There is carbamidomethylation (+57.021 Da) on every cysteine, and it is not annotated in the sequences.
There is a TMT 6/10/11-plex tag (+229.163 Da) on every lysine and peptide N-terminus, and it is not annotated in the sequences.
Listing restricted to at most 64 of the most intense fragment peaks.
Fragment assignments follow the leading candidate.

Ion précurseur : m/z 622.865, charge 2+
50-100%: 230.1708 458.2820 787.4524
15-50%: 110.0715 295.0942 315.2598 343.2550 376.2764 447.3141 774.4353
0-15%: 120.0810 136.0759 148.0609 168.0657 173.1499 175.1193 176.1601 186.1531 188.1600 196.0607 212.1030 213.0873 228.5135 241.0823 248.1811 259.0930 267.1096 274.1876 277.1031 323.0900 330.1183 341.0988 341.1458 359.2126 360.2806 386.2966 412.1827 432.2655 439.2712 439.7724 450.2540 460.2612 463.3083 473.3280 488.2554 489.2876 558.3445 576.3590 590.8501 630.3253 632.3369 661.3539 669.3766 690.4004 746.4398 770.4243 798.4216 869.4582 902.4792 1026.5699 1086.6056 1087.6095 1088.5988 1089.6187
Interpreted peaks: 376.2764 (y1 +K) | 447.3141 (y2 +A) | 576.3590 (y3 +E) | 690.4004 (y4 +N) | 787.4524 (y5 +P) | 902.4792 (y6 +D) | 343.2550 (b1 +I) | 458.2820 (b2 +D) | 669.3766 (b4 +PN) | 798.4216 (b5 +E) | 869.4582 (b6 +A) | 558.3445 (y3-H2O) | 770.4243 (y5-NH3) | 315.2598 (a1) | 341.1458 (internal PNE) | 412.1827 (internal PNEA) | 230.1708 (tag ion)
Suggested sequence: IDPNEAK, 99%
Bonds covered: 6 of 6 | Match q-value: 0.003 | Order taken from the database: none

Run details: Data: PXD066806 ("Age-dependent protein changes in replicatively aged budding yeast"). The analysed material came from Saccharomyces cerevisiae. Nuclei isolated with a kit, bead-beaten in urea buffer, reduced, alkylated, methanol/chloroform precipitated, trypsin digested, C18 desalted, TMT labelled and pooled; nano C18 LC, 2 h gradient, Q Exactive HF-X, HCD MS2. Experimental condition: strain: BY4743 (diploid); material: isolated nuclei. Peptides were generated by digestion with trypsin.